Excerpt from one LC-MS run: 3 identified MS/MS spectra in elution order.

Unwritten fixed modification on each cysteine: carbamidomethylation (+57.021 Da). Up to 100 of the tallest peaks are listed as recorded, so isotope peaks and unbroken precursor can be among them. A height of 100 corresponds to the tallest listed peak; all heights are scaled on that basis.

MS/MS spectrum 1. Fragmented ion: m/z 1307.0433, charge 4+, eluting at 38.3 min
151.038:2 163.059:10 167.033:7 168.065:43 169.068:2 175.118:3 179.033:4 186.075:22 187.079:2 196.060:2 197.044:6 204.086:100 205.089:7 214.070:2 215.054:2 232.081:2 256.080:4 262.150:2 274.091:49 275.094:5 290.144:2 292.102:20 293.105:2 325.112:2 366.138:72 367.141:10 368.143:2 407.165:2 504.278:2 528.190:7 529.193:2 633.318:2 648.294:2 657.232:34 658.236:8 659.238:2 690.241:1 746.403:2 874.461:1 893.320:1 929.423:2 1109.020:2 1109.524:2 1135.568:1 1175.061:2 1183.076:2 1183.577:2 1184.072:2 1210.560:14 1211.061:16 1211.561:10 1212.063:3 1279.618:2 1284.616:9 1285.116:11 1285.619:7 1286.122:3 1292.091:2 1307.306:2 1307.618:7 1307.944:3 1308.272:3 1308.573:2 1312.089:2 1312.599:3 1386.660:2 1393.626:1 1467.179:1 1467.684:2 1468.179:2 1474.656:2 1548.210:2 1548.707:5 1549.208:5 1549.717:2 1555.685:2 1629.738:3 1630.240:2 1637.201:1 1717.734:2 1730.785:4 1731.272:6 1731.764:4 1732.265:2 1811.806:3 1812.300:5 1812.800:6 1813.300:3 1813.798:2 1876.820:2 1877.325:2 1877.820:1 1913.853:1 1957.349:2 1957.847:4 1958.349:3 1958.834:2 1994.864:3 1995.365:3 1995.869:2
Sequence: SLGSGGSVSQLFSNFTGSVDDR, glycosylated (about 3008 Da of glycan, composition uncertain) 0.90
Precursor neutral mass: 5224.144 Da
Peak labels: 168.065 is oxonium HexNAc-2H2O, 169.068 is oxonium HexNAc-2H2O M+1, 175.118 is y_1, 186.075 is oxonium HexNAc-H2O, 187.079 is oxonium HexNAc-H2O M+1, 204.086 is oxonium HexNAc, 205.089 is oxonium HexNAc M+1, 274.091 is oxonium NeuAc-H2O, 275.094 is oxonium NeuAc-H2O M+1, 290.144 is y_2, 292.102 is oxonium NeuAc, 293.105 is oxonium NeuAc M+1, 366.138 is oxonium HexHexNAc, 367.141 is oxonium HexHexNAc M+1, 368.143 is oxonium HexHexNAc M+2, 528.190 is oxonium Hex2HexNAc, 529.193 is oxonium Hex2HexNAc M+1, 648.294 is y_6, 657.232 is oxonium HexHexNAcNeuAc, 658.236 is oxonium HexHexNAcNeuAc M+1, 659.238 is oxonium HexHexNAcNeuAc M+2, 1109.020 is Y0(2+), 1109.524 is Y0(2+) M+1, 1210.560 is Y1(2+), 1211.061 is Y1(2+) M+1, 1211.561 is Y1(2+) M+2, 1212.063 is Y1(2+) M+3, 1312.089 is Y2(2+), 1312.599 is Y2(2+) M+1

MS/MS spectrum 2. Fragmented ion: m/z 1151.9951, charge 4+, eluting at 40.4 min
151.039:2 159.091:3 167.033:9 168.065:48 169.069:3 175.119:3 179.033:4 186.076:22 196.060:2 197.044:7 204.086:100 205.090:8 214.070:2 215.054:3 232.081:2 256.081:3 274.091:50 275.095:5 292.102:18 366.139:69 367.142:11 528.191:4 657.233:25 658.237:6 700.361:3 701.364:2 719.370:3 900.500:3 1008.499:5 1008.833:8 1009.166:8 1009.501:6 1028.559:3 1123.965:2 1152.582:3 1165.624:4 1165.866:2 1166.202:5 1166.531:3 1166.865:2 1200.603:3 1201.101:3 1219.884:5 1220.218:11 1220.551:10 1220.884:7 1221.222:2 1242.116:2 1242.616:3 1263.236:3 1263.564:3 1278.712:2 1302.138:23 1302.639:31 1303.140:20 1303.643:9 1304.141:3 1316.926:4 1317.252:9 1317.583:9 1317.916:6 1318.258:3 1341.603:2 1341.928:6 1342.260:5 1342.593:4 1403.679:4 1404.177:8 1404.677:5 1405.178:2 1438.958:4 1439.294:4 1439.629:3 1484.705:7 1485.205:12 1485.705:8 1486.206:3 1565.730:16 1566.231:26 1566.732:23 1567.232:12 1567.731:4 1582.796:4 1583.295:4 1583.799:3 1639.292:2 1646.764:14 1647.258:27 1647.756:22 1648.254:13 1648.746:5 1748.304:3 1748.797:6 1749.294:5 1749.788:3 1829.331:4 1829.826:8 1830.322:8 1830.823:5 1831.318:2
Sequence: FN[Glycan:HexNAc4Hex5NeuAc2]LTETSEAEIHQSFQHLLR 0.90
Chemical formula: C190H298N36O95; Mass error: -1.8 ppm; Intensity explained: 72%; Bonds covered: 5 of 19; Precursor neutral mass: 4603.951 Da
Peak labels: 168.065 is oxonium HexNAc-2H2O, 169.069 is oxonium HexNAc-2H2O M+1, 175.119 is y_1, 186.076 is oxonium HexNAc-H2O, 204.086 is oxonium HexNAc, 205.090 is oxonium HexNAc M+1, 274.091 is oxonium NeuAc-H2O, 275.095 is oxonium NeuAc-H2O M+1, 292.102 is oxonium NeuAc, 366.139 is oxonium HexHexNAc, 367.142 is oxonium HexHexNAc M+1, 528.191 is oxonium Hex2HexNAc, 657.233 is oxonium HexHexNAcNeuAc, 658.237 is oxonium HexHexNAcNeuAc M+1, 900.500 is y_7, 1028.559 is y_8, 1165.624 is y_9, 1200.603 is Y0(2+), 1201.101 is Y0(2+) M+1, 1278.712 is y_10, 1302.138 is Y1(2+), 1302.639 is Y1(2+) M+1, 1303.140 is Y1(2+) M+2, 1303.643 is Y1(2+) M+3, 1403.679 is Y2(2+), 1404.177 is Y2(2+) M+1, 1404.677 is Y2(2+) M+2, 1405.178 is Y2(2+) M+3, 1484.705 is Y3(2+), 1485.205 is Y3(2+) M+1, 1485.705 is Y3(2+) M+2, 1486.206 is Y3(2+) M+3, 1565.730 is Y4(2+), 1566.231 is Y4(2+) M+1, 1566.732 is Y4(2+) M+2, 1567.232 is Y4(2+) M+3, 1646.764 is Y5(2+), 1647.258 is Y5(2+) M+1, 1647.756 is Y5(2+) M+2, 1648.254 is Y5(2+) M+3

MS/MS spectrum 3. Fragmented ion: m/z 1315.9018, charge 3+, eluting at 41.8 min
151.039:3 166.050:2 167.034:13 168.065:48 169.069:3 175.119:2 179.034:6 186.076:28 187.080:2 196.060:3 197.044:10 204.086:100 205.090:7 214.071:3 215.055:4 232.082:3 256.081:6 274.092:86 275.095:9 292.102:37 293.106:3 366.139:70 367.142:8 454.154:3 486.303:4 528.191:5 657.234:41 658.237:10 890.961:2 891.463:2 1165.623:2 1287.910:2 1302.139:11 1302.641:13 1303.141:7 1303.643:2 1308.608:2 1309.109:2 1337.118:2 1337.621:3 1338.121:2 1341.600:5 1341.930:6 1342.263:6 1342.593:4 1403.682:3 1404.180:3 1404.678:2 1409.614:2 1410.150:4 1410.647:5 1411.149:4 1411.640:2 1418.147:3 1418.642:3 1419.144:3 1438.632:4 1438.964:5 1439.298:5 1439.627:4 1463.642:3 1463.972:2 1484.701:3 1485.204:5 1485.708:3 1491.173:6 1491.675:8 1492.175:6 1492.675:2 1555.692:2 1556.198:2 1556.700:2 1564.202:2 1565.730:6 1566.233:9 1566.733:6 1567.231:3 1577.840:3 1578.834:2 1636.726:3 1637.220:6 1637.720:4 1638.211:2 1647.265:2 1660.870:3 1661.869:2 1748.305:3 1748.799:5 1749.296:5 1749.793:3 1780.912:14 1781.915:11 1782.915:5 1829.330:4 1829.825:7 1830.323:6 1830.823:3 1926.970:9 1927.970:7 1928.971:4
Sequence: MIENGSLSFLPTLR carrying about 2368 Da of N-glycan of unsettled composition 0.90
Precursor neutral mass: 3944.684 Da
Peak labels: 168.065 is oxonium HexNAc-2H2O, 169.069 is oxonium HexNAc-2H2O M+1, 175.119 is y_1, 186.076 is oxonium HexNAc-H2O, 187.080 is oxonium HexNAc-H2O M+1, 204.086 is oxonium HexNAc, 205.090 is oxonium HexNAc M+1, 274.092 is oxonium NeuAc-H2O, 275.095 is oxonium NeuAc-H2O M+1, 292.102 is oxonium NeuAc, 293.106 is oxonium NeuAc M+1, 366.139 is oxonium HexHexNAc, 367.142 is oxonium HexHexNAc M+1, 486.303 is y_4, 528.191 is oxonium Hex2HexNAc, 657.234 is oxonium HexHexNAcNeuAc, 658.237 is oxonium HexHexNAcNeuAc M+1, 890.961 is Y1(2+), 891.463 is Y1(2+) M+1, 1577.840 is Y0, 1578.834 is Y0 M+1, 1780.912 is Y1, 1781.915 is Y1 M+1, 1782.915 is Y1 M+2, 1926.970 is Y1+Fuc, 1927.970 is Y1+Fuc M+1, 1928.971 is Y1+Fuc M+2

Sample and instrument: Tissue samples come in paired C and N pieces from nine donors (G2–G10), possibly cancer and adjacent normal tissue. Plasma and RB samples were processed in triplicate with additional pretreatment variants (SMSC, RPR). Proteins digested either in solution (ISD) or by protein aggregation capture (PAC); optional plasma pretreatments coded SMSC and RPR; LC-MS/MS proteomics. The proteins were cleaved with trypsin. The experiment used HCD for fragmentation.